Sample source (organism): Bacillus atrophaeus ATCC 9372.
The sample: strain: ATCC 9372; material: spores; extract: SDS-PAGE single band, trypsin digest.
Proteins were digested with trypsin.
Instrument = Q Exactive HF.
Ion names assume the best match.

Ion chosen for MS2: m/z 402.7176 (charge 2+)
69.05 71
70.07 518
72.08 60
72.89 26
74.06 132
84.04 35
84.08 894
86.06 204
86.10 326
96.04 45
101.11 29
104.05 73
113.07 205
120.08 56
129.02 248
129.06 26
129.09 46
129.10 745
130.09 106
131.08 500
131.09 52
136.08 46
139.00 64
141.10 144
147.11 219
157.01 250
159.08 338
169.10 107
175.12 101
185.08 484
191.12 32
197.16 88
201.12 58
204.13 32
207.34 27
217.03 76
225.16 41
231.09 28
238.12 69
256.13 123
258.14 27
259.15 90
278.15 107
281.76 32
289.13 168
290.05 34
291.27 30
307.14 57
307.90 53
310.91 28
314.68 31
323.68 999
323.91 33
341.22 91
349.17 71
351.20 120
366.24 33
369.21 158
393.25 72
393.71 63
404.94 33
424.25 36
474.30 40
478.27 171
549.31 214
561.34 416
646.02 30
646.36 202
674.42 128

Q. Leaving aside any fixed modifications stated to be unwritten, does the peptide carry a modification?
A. None to report.

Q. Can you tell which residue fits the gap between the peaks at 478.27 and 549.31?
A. The two peaks differ by 71.04; this matches alanine (A), residue mass 71.04.

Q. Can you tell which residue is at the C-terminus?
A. Lysine, symbol K.

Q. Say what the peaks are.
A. {"y1": 147.11, "y2": 278.15, "y4": 478.27, "y5": 549.31, "y6": 646.36, "y6++": 323.68, "b2": 159.08, "b3": 256.13, "y1-H2O": 129.10, "y1-NH3": 130.09, "y6-H2O++": 314.68, "b3-H2O": 238.12, "a2": 131.08, "prec-H2O++": 393.71, "internal PASI": 369.21, "immonium P": 70.07, "immonium T": 74.06, "immonium K-NH3": 84.08, "immonium L/I": 86.10, "immonium K": 101.11, "immonium M": 104.05}

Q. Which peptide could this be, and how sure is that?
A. GTPASIMK [confident]

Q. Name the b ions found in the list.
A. b2 and b3.

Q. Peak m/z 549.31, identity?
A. The signal at m/z 549.31 corresponds to y5, namely the last 5 residues (ASIMK), charge 1+.

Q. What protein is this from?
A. NAD-disulfide oxidoreductase (BATR1942_13880, A0ABM5M0M1), residues 374 to 381.

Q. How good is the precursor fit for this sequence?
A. The theoretical m/z is 402.7178, which gives an error of -0.6 ppm.